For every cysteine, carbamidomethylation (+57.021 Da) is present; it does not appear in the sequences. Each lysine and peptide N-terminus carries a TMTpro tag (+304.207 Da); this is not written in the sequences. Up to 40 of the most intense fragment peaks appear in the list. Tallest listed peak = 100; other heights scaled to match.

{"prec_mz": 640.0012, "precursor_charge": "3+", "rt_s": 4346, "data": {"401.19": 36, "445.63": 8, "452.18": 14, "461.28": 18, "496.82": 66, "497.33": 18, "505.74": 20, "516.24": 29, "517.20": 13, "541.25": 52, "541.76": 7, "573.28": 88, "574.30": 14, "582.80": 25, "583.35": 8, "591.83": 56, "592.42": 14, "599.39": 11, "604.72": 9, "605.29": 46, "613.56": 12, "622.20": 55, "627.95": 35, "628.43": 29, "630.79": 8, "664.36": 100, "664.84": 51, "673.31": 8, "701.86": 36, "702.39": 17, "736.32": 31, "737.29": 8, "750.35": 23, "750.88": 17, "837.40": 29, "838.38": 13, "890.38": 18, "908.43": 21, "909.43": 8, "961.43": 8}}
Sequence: IVFSSTAATYGDPER
Probability: 99%
Close rivals: none
Calculated monoisotopic mass: 1916.9804 Da | Matched intensity: 60% | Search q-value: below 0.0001 | Protein's organism: Streptomyces formicae | Observed mass: 1916.982 Da
Fragment matches: y(3) 401.19 | b(7)-H2O^2 496.82 | b(7)^2 505.74 | y(4) 516.24 | y(4) iso1 517.20 | b(8)^2 541.76 | y(5) 573.28 | y(5) iso1 574.30 | b(9)-H2O^2 582.80 | b(9)^2 591.83 | y(12)^2 627.95 | b(3) or b(10)-H2O^2 664.36 | b(10)^2 673.31 | y(6) 736.32 | y(6) iso1 737.29 | y(14)^2 750.88 | y(7) 837.40 | y(7) iso1 838.38 | y(8)-H2O 890.38 | y(8) 908.43 | y(8) iso1 909.43 | y(9)-H2O 961.43

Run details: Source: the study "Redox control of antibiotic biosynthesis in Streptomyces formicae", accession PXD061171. Species of origin: Streptomyces formicae. Recorded for this sample: material: whole-cell biomass; medium: SFM agar; time: 5 days growth. Digestion: trypsin. MS instrument: Orbitrap Eclipse | fragmentation: CID. Fragments were measured at unit resolution, so match them within 0.5 m/z.